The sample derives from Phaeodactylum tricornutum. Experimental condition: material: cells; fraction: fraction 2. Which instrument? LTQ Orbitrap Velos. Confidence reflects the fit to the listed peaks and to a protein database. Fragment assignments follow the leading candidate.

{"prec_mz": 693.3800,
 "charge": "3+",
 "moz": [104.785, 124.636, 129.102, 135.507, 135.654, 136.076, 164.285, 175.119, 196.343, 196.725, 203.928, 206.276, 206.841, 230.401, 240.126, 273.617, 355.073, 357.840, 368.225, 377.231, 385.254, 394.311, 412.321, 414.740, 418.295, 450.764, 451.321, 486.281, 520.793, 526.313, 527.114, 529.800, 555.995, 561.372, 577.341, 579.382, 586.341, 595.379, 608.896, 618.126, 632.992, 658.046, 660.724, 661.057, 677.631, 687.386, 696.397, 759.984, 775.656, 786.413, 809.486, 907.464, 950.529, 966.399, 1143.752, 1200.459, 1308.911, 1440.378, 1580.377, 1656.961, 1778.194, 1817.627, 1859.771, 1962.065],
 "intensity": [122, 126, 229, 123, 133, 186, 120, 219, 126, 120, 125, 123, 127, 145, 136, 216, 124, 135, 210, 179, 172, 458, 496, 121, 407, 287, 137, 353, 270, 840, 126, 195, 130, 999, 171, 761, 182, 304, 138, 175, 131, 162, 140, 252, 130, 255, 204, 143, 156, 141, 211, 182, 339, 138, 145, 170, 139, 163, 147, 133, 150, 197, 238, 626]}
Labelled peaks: no assignments
Interpretation: no reliable match